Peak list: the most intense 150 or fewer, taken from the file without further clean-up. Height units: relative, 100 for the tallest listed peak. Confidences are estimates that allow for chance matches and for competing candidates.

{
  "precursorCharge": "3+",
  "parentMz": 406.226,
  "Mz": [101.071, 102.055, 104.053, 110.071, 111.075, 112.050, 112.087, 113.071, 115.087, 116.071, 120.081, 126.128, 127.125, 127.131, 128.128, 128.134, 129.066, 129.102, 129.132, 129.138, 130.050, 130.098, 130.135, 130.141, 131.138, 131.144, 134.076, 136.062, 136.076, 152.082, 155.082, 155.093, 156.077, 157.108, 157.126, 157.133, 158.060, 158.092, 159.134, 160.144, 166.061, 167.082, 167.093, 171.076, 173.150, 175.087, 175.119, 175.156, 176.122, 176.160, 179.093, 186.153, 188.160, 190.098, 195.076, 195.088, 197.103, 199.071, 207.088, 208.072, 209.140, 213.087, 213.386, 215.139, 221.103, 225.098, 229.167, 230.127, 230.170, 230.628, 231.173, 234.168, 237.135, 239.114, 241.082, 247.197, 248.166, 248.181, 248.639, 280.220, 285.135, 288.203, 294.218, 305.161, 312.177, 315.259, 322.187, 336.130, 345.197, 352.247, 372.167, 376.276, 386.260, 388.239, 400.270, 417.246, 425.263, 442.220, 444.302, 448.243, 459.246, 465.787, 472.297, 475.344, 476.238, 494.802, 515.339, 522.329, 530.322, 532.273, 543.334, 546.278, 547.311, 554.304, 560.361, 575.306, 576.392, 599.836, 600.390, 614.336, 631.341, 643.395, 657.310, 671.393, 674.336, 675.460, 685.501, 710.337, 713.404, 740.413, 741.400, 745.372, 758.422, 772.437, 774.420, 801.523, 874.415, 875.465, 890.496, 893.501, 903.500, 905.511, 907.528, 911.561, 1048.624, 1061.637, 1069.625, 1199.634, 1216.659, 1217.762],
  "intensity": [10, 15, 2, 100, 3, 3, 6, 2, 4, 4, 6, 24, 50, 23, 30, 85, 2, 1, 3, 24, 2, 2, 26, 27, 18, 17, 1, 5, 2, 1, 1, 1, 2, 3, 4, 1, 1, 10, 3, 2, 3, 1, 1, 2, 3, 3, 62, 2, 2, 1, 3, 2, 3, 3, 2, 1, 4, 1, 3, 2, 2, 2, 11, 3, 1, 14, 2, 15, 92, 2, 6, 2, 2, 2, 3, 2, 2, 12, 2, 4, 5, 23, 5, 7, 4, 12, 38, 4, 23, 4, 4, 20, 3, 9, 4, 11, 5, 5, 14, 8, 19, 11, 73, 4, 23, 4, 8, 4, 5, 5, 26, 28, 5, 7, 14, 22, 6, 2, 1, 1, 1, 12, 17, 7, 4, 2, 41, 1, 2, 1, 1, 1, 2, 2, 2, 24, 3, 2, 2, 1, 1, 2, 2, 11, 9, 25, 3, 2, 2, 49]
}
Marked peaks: 175.119 = y_1, 322.187 = y_2, 459.246 = y_3, 230.127 = y_3^2, 546.278 = y_4, 674.336 = y_5, 745.372 = y_6, 874.415 = y_7, 472.297 = b_2, 543.334 = b_3, 671.393 = b_4, 758.422 = b_5, 448.243 = b_6^2, 157.108 = y_1-H2O, 158.092 = y_1-NH3, 305.161 = y_2-NH3, 442.220 = y_3-NH3, 657.310 = y_5-NH3, 740.413 = b_5-H2O, 741.400 = b_5-NH3, 315.259 = a_1, 444.302 = a_2, 515.339 = a_3, 643.395 = a_4, 1216.659 = precursor, 197.103 = internal-SH-CO, 207.088 = internal-SH-H2O, 225.098 = internal-SH, 285.135 = internal-HF, 372.167 = internal-SHF, 101.071 = imm. Q, 102.055 = imm. E, 110.071 = imm. H, 112.087 = imm. R-NH3, 120.081 = imm. F, 230.170 = whole tag, 126.128 = tag reporter, 127.125 = tag reporter, 127.131 = tag reporter, 128.128 = tag reporter, 128.134 = tag reporter, 129.132 = tag reporter, 129.138 = tag reporter, 130.135 = tag reporter, 130.141 = tag reporter, 131.138 = tag reporter, 131.144 = tag reporter, 111.075 = imm. H isotope, 176.122 = y_1 isotope, 230.628 = y_3^2 isotope, 231.173 = whole tag isotope
Best hit: (+229.16)-LEAQSHFR (prob. 0.99)
Modifications: a TMT 6/10/11-plex tag on the N-terminus
Theoretical neutral mass: 1215.6563 Da
Explained intensity: 64%
Cleavages seen: 7 of 7
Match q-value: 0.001
Protein match: Spectrin alpha chain, non-erythrocytic 1 (SPTAN1, Q13813)
Taxon: Homo sapiens
Measured neutral mass: 1215.656 Da

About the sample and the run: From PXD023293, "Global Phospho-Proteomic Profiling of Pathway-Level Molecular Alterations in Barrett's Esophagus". The material is from Homo sapiens. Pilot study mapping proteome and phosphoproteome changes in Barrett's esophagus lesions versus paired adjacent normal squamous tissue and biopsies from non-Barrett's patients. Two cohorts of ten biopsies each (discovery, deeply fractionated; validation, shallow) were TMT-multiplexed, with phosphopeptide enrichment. The sample: material: esophageal biopsy; multiplexed: Barrett's esophagus, paired adjacent normal and non-Barrett's control biopsies. Protease used: trypsin. The spectra were recorded on Q Exactive HF-X. Fragment peaks have been charge-reduced to 1+ wherever their charge could be determined.